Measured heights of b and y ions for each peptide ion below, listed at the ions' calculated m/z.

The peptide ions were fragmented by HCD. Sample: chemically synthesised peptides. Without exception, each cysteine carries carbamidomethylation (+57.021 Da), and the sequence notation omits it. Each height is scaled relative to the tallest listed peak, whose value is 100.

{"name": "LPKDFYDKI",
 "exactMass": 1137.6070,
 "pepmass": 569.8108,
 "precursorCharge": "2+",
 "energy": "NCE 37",
 "mz_array": [132.102,211.144,260.197,339.239,375.224,454.266,464.742,504.263,513.269,538.287,601.334,685.356,764.398,800.383,879.425,928.477,1007.520,1025.530],
 "intensity_array": [32,33,100,11,40,21,13,20,93,29,15,43,18,83,24,83,15,64],
 "annotation": ["y1","b2","y2","b3","y3","b4","y7++","b8++","y8++","y4","b5","y5","b6","y6","b7","y7","b8","y8"]}

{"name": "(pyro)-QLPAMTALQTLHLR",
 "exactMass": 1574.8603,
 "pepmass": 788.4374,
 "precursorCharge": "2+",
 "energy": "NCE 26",
 "mz_array": [175.119,288.203,322.176,393.213,425.262,440.772,476.290,524.254,526.814,538.346,592.334,625.301,627.853,639.394,676.379,696.339,767.452,809.423,880.536,951.573,1038.529,1052.621,1183.662,1254.699,1288.672,1401.756],
 "intensity_array": [11,14,21,61,25,2,4,14,10,12,16,17,2,26,100,9,37,7,33,40,2,49,10,5,5,3],
 "annotation": ["y1","y2","b3","b4","y3","y7++","y8++","b5","y9++","y4","y10++","b6","y11++","y5","y12++","b7","y6","b8","y7","y8","b10","y9","y10","y11","b12","b13"]}

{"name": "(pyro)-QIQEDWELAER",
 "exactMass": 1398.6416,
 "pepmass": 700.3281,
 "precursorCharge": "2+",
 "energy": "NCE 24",
 "mz_array": [225.123,304.162,353.182,375.199,482.225,488.283,588.270,597.251,617.325,783.331,803.405,912.373,918.432,1047.474],
 "intensity_array": [18,37,100,63,23,64,22,51,71,34,50,24,75,62],
 "annotation": ["b2","y2","b3","y3","b4","y4","y9++","b5","y5","b6","y6","b7","y7","y8"]}

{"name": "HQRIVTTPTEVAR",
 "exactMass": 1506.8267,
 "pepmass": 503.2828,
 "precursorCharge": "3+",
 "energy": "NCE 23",
 "mz_array": [175.119,211.617,266.125,268.159,317.693,336.687,345.224,368.217,387.211,418.741,474.267,517.791,575.315,582.312,621.862,631.846,634.378,667.365,672.367,685.891,735.426,773.415,836.474,874.463],
 "intensity_array": [3,1,3,3,20,100,9,20,14,84,10,10,17,14,18,7,6,4,95,69,4,11,28,16],
 "annotation": ["y1","b3++","b2","b4++","b5++","y6++","y3","b6++","y7++","b7++","y4","b9++","y5","b10++","y11++","b11++","b5","b12++","y6","y12++","b6","y7","b7","y8"]}

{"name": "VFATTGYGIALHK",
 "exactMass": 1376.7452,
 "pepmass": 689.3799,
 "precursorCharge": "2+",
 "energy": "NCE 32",
 "mz_array": [147.113,247.144,284.172,318.181,397.256,419.229,468.293,480.269,530.793,566.311,581.377,638.398,639.846,801.462,858.483,959.531,1060.579,1131.616,1278.684],
 "intensity_array": [5,100,34,28,16,9,24,9,10,9,3,39,5,22,67,67,65,85,4],
 "annotation": ["y1","b2","y2","b3","y3","b4","y4","y9++","y10++","y11++","y5","y6","y12++","y7","y8","y9","y10","y11","y12"]}

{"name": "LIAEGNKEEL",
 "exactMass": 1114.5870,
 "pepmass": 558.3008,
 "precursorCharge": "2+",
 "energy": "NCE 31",
 "mz_array": [132.102,227.175,261.145,298.213,427.255,445.217,492.753,501.759,518.282,632.325,689.346,818.389,855.457,889.426,984.500,1002.510],
 "intensity_array": [12,60,1,12,2,3,4,5,7,3,25,17,5,100,7,7],
 "annotation": ["y1","b2","y2","b3","b4","y8++","b9++","y9++","y4","y5","y6","y7","b8","y8","b9","y9"]}

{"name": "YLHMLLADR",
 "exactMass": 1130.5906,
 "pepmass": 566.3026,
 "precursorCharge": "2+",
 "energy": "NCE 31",
 "mz_array": [175.119,277.155,361.183,414.214,428.229,474.267,484.771,545.254,587.351,658.338,718.392,771.422,855.451,957.486],
 "intensity_array": [16,3,6,28,100,15,11,4,39,4,60,2,31,1],
 "annotation": ["y1","b2","y3","b3","y7++","y4","y8++","b4","y5","b5","y6","b6","y7","b8"]}

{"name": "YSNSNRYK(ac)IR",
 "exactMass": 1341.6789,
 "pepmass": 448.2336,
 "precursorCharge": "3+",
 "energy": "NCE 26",
 "mz_array": [175.119,251.103,458.309,489.778,546.799,590.315,621.372],
 "intensity_array": [2,4,1,9,51,100,2],
 "annotation": ["y1","b2","y3","y7++","y8++","y9++","y4"]}